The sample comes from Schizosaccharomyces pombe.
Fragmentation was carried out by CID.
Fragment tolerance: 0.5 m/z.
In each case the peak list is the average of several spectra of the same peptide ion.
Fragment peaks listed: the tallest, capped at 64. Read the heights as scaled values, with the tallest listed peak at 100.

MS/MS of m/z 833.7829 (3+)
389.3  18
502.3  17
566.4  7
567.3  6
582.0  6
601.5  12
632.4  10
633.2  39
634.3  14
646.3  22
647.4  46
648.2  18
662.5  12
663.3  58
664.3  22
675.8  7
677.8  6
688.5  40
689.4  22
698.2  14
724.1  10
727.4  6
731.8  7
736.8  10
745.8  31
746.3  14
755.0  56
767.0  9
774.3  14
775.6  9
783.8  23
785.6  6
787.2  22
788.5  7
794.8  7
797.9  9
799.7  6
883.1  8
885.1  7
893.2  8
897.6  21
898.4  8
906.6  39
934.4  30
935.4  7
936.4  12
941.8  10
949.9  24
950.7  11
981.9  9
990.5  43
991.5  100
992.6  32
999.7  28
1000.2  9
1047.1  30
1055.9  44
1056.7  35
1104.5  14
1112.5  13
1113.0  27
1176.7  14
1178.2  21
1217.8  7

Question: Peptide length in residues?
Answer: Length: 23 residues.

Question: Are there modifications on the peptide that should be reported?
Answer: No modification to report.

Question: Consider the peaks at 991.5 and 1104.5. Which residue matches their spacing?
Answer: The separation is 113.0, consistent with leucine or isoleucine (L/I) at residue mass 113.1.

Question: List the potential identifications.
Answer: GHSLSELTEAQELLGFVSVIIEK
Conf.: 99%

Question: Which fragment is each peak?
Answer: 389.3 (y3), 502.3 (y4), 601.5 (y5), 688.5 (y6), 787.2 (y7), 934.4 (y8), 991.5 (y9), 1104.5 (y10), 1217.8 (y11), 724.1 (b7), 698.2 (b13++), 755.0 (b14++), 783.8 (b15++), 906.6 (b17++), 949.9 (b18++), 999.7 (b19++), 1055.9 (b20++), 1113.0 (b21++), 745.8 (b14-H2O++), 774.3 (b15-H2O++), 897.6 (b17-H2O++), 990.5 (b19-H2O++), 1047.1 (b20-H2O++), 689.4 (y6 M+1), 935.4 (y8 M+1), 992.6 (y9 M+1)

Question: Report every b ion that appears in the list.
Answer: b7, b13, b14, b15, b17, b18, b19, b20 and b21.

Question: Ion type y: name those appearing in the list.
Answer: y3, y4, y5, y6, y7, y8, y9, y10 and y11.

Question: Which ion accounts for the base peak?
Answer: m/z 991.5 is labelled y9, which refers to the last 9 residues (GFVSVIIEK), charge 1+.

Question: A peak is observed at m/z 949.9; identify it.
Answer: m/z 949.9 = b18++; the first 18 residues (GHSLSELTEAQELLGFVS), charge 2+.